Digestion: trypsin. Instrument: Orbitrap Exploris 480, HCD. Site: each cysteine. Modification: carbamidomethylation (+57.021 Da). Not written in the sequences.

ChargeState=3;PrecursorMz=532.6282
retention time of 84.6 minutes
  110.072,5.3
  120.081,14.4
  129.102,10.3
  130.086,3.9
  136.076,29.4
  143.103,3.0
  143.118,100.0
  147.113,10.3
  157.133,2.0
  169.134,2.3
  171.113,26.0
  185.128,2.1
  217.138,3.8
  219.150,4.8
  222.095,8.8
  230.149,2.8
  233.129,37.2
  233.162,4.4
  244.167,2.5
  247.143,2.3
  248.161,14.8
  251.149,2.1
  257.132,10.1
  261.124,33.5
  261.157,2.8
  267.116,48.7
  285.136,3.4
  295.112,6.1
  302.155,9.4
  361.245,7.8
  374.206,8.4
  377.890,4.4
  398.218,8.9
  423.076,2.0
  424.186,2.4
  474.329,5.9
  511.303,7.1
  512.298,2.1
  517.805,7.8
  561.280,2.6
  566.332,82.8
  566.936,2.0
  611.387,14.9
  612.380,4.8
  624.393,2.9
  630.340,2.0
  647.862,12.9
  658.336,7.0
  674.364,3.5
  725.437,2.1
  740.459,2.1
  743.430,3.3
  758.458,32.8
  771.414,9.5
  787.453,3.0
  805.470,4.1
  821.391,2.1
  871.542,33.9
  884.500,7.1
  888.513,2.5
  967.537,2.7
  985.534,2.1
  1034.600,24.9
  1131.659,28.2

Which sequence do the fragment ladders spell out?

A precursor at m/z 532.6282 with charge 3+ means a neutral mass of 1594.863 Da.

With water plus a proton (19.018) as the starting point, the y ladder from the C-terminus reads:
y1 147.113: +128.095 = K
y2 248.161: +101.048 = T
y3 361.245: +113.084 = L/I
y4 474.329: +113.084 = L/I
y5 611.387: +137.058 = H
y6 758.458: +147.071 = F
y7 871.542: +113.084 = L/I
y8 1034.600: +163.058 = Y
y9 1131.659: +97.059 = P
Remainder from the last y ion to MH+: 464.21 = a gap (residues unknown)

Reading the b ions from the N-terminus, with a proton (1.007) as the start:
b2 171.113: +170.106 = possibly A + V, or G + L/I (order not shown)
b3 302.155: +131.042 = M

The complement of y 1131.659 lies 163.06 from b 302.155: Y

Combined: [170.106 Da]MYPYLFHLLTK. These steps give only the mass of each gap. L stands for leucine or isoleucine, which have the same mass.

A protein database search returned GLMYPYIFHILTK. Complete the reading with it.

GL accounts for the 170.106 gap (calc. 170.106).
Whole peptide: calculated 1594.858 Da, measured 1594.863.

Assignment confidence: 0.99
Fragment ions:
143.118	a2
566.332	y9++
267.116	int MY-CO
233.129	int YP-CO
871.542	y7
261.124	int YP
758.458	y6
136.076	imm. Y
1131.659	y9
171.113	b2
1034.600	y8
611.387	y5
248.161	y2
120.081	imm. F
647.862	y10++
129.102	y1-H2O
147.113	y1
771.414	int PYIFHI
302.155	b3
398.218	int IFH
374.206	int PYI
517.805	y8++
361.245	y3
511.303	int IFHI
658.336	int PYIFH
295.112	int MY
474.329	y4
110.072	imm. H
130.086	y1-NH3
285.136	int FH
230.149	y2-H2O
561.280	int YIFH
424.186	int YPY
251.149	int HI